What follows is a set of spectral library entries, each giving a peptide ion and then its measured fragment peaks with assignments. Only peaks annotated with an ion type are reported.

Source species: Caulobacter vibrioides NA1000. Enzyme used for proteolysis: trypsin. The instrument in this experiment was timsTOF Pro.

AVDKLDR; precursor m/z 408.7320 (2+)
257.654 (14) <y(4)-NH3++>
273.118 (36) <y(2)-NH3+>
286.141 (13) <b(3)+>
290.145 (68) <y(2)+>
315.165 (11) <y(5)-NH3++>
357.210 (15) <int(DKL)>
364.212 (12) <y(6)-H2O++>
385.214 (10) <y(3)-H2O+>
386.202 (29) <y(3)-NH3+>
403.231 (250) <y(3)+>
456.285 (14) <int(VDKL)>
472.242 (19) <int(DKLD)>
513.312 (12) <y(4)-H2O+>
514.297 (54) <y(4)-NH3+>
531.325 (381) <y(4)+>
646.352 (999) <y(5)+>
728.398 (23) <y(6)-NH3+>
745.418 (158) <y(6)+>
How sure: 0.99

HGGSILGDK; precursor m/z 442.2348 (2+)
321.132 (748) <b(4)-H2O+>
433.229 (338) <prec-H2O++>
434.212 (323) <b(5)-H2O+>
452.232 (420) <b(5)+>
545.326 (594) <y(5)+>
565.305 (425) <b(6)+>
622.332 (748) <b(7)+>
719.340 (558) <b(8)-H2O+>
746.404 (999) <y(8)+>
How sure: 0.99